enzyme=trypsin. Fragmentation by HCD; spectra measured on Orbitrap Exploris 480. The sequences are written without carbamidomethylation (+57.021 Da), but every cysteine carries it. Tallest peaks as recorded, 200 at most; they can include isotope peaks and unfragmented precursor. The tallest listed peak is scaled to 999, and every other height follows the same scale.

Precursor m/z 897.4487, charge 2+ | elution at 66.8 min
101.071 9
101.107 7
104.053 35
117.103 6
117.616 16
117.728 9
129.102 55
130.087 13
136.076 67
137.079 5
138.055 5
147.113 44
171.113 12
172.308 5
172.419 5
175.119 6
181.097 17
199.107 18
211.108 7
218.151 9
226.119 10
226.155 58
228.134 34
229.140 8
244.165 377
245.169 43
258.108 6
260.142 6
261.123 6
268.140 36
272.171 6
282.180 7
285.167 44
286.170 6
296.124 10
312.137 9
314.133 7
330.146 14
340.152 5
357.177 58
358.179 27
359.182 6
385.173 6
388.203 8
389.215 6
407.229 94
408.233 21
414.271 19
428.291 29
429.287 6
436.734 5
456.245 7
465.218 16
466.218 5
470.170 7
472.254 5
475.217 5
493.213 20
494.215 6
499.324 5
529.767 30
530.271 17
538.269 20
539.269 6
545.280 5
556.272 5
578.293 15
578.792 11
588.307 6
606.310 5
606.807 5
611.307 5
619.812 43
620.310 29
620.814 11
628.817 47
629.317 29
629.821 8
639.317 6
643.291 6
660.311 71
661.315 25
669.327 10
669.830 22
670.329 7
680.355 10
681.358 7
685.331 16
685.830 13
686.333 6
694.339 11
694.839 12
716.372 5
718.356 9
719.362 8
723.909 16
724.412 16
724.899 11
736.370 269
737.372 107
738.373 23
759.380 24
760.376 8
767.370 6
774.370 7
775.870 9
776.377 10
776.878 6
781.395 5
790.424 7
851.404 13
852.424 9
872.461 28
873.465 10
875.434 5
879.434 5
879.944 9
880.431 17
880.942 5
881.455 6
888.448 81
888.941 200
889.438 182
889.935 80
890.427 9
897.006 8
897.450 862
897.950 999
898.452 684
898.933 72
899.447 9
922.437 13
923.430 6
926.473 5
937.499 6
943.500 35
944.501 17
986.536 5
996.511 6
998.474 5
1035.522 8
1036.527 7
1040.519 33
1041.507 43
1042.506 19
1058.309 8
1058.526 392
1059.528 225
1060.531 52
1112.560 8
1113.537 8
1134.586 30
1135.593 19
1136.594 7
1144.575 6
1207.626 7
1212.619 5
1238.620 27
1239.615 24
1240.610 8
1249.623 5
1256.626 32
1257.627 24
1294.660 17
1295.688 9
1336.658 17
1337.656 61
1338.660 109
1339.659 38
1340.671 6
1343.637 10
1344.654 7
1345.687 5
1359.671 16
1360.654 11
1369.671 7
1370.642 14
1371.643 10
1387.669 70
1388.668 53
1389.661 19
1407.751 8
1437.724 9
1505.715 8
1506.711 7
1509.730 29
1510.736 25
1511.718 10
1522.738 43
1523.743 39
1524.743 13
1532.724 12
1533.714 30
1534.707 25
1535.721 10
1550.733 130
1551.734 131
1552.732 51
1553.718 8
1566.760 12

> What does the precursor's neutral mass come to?
Neutral mass = 2 × (m/z − 1.00728) = 1792.883 Da.

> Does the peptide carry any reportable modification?
Modifications to report: none.

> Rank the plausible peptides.
QRPYDVIADPTMYPK
Estimated confidence: high, 99%

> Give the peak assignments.
a1+ 101.071 | imm K 101.107 | imm M 104.053 | y1-H2O+ 129.102 | y1-NH3+ 130.087 | imm Y 136.076 | imm Y 13C 137.079 | y1+ 147.113 | internal PT-CO 171.113 | internal PT-H2O 181.097 | internal PT 199.107 | y2-H2O+ 226.155 | y2+ 244.165 | y2+ 13C 245.169 | internal PY 261.123 | b2-NH3+ 268.140 | b2+ 285.167 | b2+ 13C 286.170 | internal DPT-H2O 296.124 | internal PTM-H2O 312.137 | internal DPT 314.133 | internal PTM 330.146 | internal ADPT 385.173 | y3-H2O+ 389.215 | y3+ 407.229 | y3+ 13C 408.233 | b7++ 436.734 | b8++ 472.254 | internal PYDV 475.217 | internal PTMY 493.213 | internal PTMY 13C 494.215 | b9++ 529.767 | b9++ 13C 530.271 | y4+ 538.269 | y4+ 13C 539.269 | b4+ 545.280 | b10++ 578.293 | b10++ 13C 578.792 | internal PYDVI 588.307 | b11-H2O++ 619.812 | b11-H2O++ 13C 620.310 | b11-H2O++ 13C2 620.814 | b11++ 628.817 | b11++ 13C 629.317 | b11++ 13C2 629.821 | y5+ 639.317 | b5+ 660.311 | b5+ 13C 661.315 | b12-H2O++ 685.331 | b12-H2O++ 13C 685.830 | b12-H2O++ 13C2 686.333 | b12++ 694.339 | b12++ 13C 694.839 | y6-H2O+ 718.356 | y6+ 736.370 | y6+ 13C 737.372 | y6+ 13C2 738.373 | b6+ 759.380 | b13++ 775.870 | b13++ 13C 776.377 | b13++ 13C2 776.878 | y7+ 851.404 | b7+ 872.461 | b7+ 13C 873.465 | p-H2O++ 888.448 | p-NH3++ 888.941 | p-NH3++ 13C 889.438 | p-NH3++ 13C2 889.935 | p++ 897.450 | p++ 13C 897.950 | p++ 13C2 898.452 | y8+ 922.437 | b8-NH3+ 926.473 | b8+ 943.500 | b8+ 13C 944.501 | y9+ 1035.522 | y9+ 13C 1036.527 | b9-H2O+ 1040.519 | b9-NH3+ 1041.507 | b9-NH3+ 13C 1042.506 | b9+ 1058.526 | b9+ 13C 1059.528 | b9+ 13C2 1060.531 | y10+ 1134.586 | y10+ 13C 1135.593 | y10+ 13C2 1136.594 | b11-H2O+ 1238.620 | b11-H2O+ 13C 1239.615 | b11-H2O+ 13C2 1240.610 | y11+ 1249.623 | b11+ 1256.626 | b11+ 13C 1257.627 | a12+ 1359.671 | b12-NH3+ 1370.642 | b12-NH3+ 13C 1371.643 | b12+ 1387.669 | b12+ 13C 1388.668 | b12+ 13C2 1389.661 | y13+ 1509.730 | y13+ 13C 1510.736 | a13+ 1522.738 | a13+ 13C 1523.743 | a13+ 13C2 1524.743 | b13-H2O+ 1532.724 | b13-NH3+ 1533.714 | b13-NH3+ 13C 1534.707 | b13-NH3+ 13C2 1535.721 | b13+ 1550.733 | b13+ 13C 1551.734 | b13+ 13C2 1552.732
Probable co-eluting peptide: VQEVPQTETTPFYPR (2+), giving y1+ 175.119 | b2+ 228.134 | y2+ 272.171 | b3+ 357.177 | b4+ 456.245 | b6+ 681.358 | y7+ 881.455 | b10+ 1113.537 | y11+ 1336.658